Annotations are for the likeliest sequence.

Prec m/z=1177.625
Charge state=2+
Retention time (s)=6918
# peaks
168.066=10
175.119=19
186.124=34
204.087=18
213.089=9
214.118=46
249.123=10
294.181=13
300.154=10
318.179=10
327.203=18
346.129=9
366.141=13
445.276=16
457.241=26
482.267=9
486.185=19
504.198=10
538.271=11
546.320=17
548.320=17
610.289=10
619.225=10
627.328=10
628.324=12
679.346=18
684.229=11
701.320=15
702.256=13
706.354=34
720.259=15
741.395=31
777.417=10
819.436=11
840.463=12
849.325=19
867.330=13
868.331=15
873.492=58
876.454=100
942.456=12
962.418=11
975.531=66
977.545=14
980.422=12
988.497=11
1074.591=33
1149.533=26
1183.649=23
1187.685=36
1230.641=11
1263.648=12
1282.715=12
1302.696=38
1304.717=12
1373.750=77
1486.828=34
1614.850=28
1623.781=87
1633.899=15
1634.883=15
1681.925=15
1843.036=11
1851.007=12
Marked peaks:
294.18	y2+
457.24	y3+
741.40	y6+
840.46	y7+
1183.65	y10+
1282.72	y11+
1614.85	y15+
214.12	b2+
327.20	b3+
610.29	b7-NH3+
186.12	a2+
Call: NVIGEGGISSSAVMVLVNAVYFK - 0.90
Modified residues: none
Chemical formula: C106H172N26O32S
Theoretical neutral mass: 2353.2352 Da
Intensity explained: 18%
Bonds covered: 9 of 22
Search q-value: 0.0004
Protein's organism: Homo sapiens
Residues the ladder does not order: N1-V2, G4-I8, S9-A12, M14-L16, N18-V20, F22-K23

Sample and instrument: The sample material stems from Homo sapiens. The sample: material: wound fluid; clinical group: fingertip amputation wound; treatment: silicone finger cap. Enzymatic digestion was performed using trypsin. Mass spectrometer used: Q Exactive HF.